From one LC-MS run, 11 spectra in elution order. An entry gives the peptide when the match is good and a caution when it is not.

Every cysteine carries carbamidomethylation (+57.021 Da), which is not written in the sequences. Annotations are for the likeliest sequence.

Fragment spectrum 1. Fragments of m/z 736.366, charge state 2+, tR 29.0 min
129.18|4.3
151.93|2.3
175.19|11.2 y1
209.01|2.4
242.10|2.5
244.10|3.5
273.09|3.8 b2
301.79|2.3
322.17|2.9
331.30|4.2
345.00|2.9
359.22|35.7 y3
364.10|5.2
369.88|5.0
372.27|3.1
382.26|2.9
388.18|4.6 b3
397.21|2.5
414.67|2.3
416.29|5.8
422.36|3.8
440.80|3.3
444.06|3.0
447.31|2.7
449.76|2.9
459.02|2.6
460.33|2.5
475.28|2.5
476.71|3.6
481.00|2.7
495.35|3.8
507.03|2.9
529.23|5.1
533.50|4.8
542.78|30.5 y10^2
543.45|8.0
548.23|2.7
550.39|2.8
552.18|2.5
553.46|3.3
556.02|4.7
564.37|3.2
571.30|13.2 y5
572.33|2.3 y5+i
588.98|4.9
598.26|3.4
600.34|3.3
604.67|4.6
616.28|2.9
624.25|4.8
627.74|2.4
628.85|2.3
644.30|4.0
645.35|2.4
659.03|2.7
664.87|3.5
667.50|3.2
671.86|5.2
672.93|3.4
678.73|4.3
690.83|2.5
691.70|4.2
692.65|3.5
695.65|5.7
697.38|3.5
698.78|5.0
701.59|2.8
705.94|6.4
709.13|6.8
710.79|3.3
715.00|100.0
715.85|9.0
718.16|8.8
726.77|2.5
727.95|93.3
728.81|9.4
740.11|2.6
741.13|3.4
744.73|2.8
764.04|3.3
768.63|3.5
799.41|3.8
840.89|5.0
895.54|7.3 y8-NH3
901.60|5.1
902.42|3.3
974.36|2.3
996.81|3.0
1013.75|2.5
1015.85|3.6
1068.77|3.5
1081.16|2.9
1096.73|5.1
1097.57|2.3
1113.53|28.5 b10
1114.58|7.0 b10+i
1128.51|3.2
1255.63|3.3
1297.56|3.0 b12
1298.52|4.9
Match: (carb)-TQDATQGRPDIAR (strong)
Modifications: carbamylation on the N-terminus
Calculated mass: 1470.7175 Da
Organism: Methylorubrum extorquens

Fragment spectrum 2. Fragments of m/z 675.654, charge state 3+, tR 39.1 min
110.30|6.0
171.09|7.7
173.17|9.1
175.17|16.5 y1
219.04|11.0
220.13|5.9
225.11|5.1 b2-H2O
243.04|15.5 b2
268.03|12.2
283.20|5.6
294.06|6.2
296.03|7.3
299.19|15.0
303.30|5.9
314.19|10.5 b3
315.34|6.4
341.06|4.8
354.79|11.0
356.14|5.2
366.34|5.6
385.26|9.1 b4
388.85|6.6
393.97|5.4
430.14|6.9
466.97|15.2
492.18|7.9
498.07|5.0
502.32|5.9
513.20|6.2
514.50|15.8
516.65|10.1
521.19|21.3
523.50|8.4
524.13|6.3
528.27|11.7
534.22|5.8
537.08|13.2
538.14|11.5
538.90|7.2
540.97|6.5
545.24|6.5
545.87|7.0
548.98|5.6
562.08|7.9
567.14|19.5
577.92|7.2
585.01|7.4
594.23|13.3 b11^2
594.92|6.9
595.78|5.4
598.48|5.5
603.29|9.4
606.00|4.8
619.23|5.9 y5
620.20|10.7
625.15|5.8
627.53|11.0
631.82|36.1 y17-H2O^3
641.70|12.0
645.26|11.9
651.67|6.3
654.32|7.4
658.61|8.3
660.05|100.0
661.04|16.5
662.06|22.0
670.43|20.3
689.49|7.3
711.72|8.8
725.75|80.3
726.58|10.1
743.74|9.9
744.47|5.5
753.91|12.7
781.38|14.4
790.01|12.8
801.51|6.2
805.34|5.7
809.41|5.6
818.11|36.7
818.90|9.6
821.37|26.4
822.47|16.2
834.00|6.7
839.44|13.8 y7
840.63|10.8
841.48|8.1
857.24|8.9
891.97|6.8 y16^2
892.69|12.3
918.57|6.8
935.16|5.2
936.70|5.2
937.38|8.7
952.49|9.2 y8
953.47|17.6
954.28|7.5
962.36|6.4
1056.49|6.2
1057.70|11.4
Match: (carb)-AQAAHQQASHLYGQMANR (weak)

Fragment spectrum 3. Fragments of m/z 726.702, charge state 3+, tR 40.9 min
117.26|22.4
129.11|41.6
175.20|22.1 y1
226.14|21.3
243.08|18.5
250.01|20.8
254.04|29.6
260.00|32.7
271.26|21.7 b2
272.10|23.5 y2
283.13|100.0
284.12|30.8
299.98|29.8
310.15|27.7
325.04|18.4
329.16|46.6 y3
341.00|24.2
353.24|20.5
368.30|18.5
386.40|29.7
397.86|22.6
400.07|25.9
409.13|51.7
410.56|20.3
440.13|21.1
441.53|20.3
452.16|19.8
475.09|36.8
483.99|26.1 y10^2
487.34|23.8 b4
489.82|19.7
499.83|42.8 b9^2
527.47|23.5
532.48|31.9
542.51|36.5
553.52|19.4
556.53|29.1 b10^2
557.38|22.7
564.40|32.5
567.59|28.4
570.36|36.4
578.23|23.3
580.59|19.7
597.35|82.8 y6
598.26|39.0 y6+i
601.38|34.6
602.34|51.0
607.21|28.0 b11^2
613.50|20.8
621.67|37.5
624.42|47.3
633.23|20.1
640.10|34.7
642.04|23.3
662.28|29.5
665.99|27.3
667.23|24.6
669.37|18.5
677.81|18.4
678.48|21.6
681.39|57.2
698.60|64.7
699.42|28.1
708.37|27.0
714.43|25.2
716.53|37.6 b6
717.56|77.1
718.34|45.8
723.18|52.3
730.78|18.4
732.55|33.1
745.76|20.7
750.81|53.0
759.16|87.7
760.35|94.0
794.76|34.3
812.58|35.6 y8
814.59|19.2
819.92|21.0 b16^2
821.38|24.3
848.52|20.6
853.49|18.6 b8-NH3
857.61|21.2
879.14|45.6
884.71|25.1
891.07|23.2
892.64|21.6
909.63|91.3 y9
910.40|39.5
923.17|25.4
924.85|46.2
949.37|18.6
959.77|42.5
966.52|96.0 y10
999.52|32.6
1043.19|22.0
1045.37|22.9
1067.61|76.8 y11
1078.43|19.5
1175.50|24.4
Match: (carb)-KVTDTQPGQLTGPTNGPNGPR (very weak) or K(carb)VTDTQPGQLTGPTNGPNGPR (very weak)
These differ only in where the modification sits.

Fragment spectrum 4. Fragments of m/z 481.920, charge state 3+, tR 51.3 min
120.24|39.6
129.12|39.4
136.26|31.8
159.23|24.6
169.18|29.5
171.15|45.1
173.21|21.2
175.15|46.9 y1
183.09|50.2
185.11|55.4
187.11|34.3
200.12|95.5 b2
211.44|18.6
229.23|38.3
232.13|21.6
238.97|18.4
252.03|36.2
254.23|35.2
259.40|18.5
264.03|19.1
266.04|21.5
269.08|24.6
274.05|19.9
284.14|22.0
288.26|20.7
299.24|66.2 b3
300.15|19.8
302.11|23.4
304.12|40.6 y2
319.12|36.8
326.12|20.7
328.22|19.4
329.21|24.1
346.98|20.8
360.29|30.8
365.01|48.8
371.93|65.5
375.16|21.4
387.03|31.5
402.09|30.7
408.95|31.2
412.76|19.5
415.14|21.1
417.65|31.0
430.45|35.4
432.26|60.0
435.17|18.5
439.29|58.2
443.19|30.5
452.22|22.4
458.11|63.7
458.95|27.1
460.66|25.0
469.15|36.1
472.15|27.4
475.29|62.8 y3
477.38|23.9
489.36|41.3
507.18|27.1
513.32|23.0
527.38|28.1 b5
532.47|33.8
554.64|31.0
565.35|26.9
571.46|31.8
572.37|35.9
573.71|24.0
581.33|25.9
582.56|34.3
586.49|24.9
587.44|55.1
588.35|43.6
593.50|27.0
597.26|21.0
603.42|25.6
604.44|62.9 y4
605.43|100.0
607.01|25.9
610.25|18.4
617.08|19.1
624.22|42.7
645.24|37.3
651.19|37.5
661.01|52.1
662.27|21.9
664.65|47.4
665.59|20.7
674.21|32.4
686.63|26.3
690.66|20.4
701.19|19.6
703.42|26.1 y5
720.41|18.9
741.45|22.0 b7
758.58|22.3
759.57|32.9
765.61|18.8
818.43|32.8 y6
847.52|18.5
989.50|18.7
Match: AQVLDVDVEK(carb)ER (strong)
Modifications: carbamylation on K10
Calculated mass: 1442.7365 Da
Organism: Methylorubrum extorquens

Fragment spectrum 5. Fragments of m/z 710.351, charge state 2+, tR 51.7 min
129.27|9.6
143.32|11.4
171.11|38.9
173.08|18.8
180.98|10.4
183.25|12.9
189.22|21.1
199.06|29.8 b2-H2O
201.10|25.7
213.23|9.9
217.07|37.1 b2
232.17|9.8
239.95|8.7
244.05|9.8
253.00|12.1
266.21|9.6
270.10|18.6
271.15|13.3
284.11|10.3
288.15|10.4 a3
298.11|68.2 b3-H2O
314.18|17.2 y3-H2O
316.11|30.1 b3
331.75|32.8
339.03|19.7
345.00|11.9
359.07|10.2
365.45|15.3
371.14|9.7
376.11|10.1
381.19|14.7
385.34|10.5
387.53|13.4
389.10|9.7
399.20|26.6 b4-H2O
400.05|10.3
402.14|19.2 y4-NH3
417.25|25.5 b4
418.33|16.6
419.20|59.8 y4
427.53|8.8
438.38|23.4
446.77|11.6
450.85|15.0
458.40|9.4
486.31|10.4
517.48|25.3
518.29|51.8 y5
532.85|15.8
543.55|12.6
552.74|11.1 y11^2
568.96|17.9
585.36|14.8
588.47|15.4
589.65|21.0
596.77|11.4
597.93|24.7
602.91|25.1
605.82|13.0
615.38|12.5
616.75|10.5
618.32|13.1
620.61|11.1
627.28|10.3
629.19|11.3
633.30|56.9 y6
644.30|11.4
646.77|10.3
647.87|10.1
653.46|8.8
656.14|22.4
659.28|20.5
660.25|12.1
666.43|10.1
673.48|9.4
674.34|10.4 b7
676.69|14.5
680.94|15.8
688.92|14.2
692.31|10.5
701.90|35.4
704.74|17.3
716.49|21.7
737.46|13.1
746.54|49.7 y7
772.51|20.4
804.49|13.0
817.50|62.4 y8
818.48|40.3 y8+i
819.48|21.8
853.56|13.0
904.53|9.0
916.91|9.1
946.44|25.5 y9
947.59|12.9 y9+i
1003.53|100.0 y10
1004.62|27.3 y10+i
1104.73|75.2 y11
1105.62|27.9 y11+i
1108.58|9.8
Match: N(deam)TVTGEALDVSQGK (very strong)
Modifications: deamidation on N1
Calculated mass: 1418.6889 Da

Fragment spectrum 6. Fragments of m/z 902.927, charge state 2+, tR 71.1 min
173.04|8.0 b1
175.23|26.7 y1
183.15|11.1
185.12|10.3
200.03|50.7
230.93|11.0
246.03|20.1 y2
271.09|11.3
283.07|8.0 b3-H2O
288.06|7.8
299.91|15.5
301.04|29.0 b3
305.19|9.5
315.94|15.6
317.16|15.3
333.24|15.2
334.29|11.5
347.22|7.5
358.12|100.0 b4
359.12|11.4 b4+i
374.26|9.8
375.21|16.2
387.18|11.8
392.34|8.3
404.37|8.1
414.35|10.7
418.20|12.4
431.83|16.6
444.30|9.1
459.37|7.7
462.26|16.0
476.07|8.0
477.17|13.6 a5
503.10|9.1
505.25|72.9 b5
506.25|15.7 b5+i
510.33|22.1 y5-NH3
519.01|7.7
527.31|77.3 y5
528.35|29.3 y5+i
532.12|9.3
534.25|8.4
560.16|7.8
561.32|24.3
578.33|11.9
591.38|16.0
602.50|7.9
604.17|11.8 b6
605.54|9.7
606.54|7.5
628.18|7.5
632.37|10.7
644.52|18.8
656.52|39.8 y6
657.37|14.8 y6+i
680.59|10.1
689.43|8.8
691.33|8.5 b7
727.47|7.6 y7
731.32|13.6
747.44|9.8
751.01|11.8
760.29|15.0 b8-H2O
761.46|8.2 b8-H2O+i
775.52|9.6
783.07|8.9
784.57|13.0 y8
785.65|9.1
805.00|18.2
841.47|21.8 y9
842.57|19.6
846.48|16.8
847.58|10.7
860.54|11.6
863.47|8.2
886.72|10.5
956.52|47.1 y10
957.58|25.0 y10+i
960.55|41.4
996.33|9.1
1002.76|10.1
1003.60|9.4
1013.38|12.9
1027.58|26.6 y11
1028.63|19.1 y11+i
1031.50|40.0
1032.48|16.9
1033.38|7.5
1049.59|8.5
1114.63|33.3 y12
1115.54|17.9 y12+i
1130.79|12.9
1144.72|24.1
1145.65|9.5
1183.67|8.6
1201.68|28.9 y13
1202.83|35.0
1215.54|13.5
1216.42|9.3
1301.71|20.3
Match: (carb)-EAGGFVSSADGGAEPLAAR (strong)
Modifications: carbamylation on the N-terminus
Calculated mass: 1803.8388 Da

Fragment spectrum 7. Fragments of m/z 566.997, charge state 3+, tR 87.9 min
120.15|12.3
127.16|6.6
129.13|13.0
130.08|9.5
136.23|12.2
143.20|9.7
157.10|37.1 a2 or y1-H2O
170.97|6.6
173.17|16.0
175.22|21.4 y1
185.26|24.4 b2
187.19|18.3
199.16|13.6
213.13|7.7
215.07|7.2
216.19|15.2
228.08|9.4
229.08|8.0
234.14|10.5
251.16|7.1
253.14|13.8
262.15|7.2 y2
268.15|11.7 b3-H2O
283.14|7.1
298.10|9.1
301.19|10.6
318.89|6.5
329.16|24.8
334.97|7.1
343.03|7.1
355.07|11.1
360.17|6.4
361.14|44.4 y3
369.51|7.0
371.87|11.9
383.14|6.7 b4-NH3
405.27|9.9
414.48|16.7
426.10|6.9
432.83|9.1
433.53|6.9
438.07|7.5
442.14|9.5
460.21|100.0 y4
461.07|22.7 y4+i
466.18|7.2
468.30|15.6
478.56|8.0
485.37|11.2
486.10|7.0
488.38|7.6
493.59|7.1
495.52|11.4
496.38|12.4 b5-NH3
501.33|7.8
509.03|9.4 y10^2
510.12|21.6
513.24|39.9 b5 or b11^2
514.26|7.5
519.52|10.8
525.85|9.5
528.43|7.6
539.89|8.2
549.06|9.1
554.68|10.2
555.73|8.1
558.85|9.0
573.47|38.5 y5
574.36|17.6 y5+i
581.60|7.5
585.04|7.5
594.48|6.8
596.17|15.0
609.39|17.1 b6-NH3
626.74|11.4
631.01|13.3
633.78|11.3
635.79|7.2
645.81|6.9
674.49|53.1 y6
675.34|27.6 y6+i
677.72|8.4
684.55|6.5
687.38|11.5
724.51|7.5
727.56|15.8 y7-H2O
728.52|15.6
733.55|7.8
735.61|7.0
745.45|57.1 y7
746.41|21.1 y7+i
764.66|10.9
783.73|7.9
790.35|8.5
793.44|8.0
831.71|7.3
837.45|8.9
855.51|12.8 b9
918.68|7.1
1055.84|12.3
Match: ALTNLIGN(deam)GVATIVVSR (strong) or ALTN(deam)LIGNGVATIVVSR (very weak)
These differ only in where the modification sits.
Modifications: deamidation on N8
Calculated mass: 1697.9676 Da

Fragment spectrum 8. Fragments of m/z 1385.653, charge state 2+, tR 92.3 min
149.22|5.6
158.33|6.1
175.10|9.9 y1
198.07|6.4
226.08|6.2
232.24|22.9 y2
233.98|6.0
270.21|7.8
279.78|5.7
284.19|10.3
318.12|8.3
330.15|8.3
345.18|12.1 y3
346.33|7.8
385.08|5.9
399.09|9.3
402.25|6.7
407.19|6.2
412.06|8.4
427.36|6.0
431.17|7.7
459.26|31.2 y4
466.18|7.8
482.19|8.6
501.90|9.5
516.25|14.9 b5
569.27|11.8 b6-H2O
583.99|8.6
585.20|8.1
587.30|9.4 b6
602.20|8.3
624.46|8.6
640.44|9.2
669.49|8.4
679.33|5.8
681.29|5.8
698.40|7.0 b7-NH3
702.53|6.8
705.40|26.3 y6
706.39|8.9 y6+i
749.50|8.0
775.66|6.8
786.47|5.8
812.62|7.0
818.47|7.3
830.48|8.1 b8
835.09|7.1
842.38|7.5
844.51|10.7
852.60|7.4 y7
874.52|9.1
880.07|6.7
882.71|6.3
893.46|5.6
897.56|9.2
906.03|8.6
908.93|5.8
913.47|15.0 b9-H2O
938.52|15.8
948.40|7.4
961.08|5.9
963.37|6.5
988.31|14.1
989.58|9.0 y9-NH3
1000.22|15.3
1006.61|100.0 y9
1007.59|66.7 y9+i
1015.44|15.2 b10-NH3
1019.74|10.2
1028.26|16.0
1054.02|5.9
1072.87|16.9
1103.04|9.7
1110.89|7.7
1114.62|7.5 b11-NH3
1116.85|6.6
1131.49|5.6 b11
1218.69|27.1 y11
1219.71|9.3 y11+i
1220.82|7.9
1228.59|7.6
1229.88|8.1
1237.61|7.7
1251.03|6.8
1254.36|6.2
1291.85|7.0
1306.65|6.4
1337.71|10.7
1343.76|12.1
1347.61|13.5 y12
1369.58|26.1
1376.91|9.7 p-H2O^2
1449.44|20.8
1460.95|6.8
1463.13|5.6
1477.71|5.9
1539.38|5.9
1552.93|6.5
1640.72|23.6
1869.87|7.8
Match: LGTDQ(deam)AQDTTVYEEPDPGFFVNIGR (strong)
Modifications: deamidation on Q5
Calculated mass: 2769.2770 Da

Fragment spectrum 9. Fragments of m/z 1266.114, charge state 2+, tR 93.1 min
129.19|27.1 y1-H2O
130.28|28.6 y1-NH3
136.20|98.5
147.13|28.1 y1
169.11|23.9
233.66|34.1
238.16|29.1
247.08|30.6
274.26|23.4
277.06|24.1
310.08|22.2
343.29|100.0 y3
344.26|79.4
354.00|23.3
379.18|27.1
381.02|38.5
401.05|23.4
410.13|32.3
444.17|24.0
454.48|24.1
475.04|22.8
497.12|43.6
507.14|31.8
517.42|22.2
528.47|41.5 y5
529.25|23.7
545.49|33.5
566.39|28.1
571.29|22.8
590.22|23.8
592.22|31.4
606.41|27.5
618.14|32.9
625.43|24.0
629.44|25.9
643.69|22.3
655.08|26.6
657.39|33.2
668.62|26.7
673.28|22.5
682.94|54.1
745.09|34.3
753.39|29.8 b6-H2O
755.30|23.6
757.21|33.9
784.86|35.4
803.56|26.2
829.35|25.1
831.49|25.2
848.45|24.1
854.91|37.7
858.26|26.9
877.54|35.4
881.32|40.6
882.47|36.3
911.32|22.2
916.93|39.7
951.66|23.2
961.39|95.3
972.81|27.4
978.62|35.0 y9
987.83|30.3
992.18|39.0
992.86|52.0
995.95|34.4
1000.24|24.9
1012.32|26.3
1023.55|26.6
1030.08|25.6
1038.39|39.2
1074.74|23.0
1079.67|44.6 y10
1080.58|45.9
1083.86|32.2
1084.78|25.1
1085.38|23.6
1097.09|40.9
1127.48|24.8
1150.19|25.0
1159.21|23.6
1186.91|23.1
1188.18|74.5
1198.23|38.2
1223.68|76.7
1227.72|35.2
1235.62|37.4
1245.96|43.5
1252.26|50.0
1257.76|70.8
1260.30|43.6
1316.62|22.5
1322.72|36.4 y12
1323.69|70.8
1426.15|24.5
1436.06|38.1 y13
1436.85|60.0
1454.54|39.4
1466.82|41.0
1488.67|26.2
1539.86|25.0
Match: YTYLDDPVGALGWTAESYGQPVK via the M+1 peak (moderate)

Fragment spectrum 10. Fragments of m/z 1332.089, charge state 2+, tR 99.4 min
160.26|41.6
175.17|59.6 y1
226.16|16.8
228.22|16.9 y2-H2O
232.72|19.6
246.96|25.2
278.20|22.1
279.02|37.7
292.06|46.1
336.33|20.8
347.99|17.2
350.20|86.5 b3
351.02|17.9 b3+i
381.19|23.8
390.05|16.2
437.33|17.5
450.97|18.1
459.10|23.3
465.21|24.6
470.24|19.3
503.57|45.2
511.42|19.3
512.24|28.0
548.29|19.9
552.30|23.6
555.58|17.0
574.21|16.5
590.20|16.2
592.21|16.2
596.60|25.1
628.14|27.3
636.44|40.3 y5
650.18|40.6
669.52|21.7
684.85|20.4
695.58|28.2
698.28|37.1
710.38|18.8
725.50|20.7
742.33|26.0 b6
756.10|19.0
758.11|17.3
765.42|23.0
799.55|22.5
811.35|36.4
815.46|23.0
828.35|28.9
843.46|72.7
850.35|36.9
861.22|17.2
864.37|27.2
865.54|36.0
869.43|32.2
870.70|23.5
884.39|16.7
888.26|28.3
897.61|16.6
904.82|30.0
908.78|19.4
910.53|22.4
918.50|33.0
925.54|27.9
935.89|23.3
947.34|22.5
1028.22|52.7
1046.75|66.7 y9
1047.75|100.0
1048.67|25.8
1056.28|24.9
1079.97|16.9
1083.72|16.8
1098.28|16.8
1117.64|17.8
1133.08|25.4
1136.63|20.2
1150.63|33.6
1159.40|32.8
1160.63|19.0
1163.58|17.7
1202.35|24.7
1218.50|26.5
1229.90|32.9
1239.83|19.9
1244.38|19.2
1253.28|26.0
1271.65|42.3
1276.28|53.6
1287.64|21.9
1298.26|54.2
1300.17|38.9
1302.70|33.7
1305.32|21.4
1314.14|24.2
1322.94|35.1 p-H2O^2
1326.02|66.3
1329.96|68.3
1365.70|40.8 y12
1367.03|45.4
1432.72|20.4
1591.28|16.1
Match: AYDMFNYAASYFGDPNAQYNLAR via the M+1 peak (strong)
Modifications: none
Calculated mass: 2661.1594 Da

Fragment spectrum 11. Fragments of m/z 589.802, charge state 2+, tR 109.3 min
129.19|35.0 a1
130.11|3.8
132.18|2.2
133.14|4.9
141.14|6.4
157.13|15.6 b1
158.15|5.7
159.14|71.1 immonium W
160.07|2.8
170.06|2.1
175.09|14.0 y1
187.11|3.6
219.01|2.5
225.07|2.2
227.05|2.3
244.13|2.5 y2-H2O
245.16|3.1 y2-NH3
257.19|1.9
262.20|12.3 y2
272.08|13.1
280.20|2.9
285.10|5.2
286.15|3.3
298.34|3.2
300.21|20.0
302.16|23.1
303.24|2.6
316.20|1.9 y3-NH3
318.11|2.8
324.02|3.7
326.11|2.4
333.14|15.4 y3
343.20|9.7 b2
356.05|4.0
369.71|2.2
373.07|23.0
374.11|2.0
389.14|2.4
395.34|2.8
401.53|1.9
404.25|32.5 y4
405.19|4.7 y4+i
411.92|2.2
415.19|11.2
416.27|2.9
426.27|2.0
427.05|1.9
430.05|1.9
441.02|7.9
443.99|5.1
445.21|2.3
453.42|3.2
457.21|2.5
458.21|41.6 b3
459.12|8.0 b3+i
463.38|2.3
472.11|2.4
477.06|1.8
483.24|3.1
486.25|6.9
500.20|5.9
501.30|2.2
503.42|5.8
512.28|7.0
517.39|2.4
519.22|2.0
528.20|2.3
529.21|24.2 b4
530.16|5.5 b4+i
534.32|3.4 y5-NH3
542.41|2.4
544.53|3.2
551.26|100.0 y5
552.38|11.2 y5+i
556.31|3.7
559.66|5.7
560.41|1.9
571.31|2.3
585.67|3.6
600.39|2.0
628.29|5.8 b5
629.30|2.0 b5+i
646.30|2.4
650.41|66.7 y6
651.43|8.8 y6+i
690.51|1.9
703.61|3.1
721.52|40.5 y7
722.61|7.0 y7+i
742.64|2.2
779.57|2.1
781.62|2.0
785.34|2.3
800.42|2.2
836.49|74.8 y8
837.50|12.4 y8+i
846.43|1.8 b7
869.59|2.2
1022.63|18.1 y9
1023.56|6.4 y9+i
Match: (carb)-LWDAVFAASR (strong)
Modifications: carbamylation on the N-terminus
Calculated mass: 1177.5880 Da
Organism: Methylorubrum extorquens

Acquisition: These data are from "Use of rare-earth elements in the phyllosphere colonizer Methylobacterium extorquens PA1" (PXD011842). organism=Methylorubrum extorquens PA1. Sample conditions: strain: PA1; material: bacterial cells. The enzyme used for digestion was trypsin. Setup: Orbitrap Fusion, HCD. MS2 resolution: low (0.5 m/z tolerance).